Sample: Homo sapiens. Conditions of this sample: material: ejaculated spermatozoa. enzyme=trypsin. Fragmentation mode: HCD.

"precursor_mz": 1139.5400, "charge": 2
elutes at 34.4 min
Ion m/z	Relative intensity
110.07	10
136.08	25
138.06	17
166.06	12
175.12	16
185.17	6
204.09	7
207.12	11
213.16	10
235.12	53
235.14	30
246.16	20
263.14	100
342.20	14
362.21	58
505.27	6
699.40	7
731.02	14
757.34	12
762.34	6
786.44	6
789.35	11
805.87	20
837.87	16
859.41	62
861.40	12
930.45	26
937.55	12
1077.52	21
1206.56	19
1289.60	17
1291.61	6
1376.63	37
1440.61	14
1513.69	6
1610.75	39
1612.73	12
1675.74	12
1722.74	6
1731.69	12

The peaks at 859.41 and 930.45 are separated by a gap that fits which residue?
The match is alanine (A): gap 71.04, residue mass 71.04.

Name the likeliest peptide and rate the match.
VYVIEPHSM(+15.99)EFAPC(+57.02)QVEAR
Confidence: confident, 99%

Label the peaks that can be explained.
imm. H 110.07; imm. Y 136.08; y1 175.12; VI-CO internal 185.17; PH-CO internal 207.12; VI internal 213.16; PH internal 235.12; a2 235.14; y2 246.16; b2 263.14; VIE internal 342.20; b3 362.21; YVIE internal 505.27; y13-CH4SO^2 757.34; y13^2 789.35; y14-CH4SO^2 805.87; y14^2 837.87; y7 859.41; y8 930.45; y9 1077.52; y10 1206.56; y11-CH4SO 1289.60; y12-CH4SO 1376.63; y12 1440.61; y13-CH4SO 1513.69; y14-CH4SO 1610.75

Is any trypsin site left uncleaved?
Count: 0.

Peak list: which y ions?
y1, y2, y7, y8, y9, y10, y12, y13 and y14.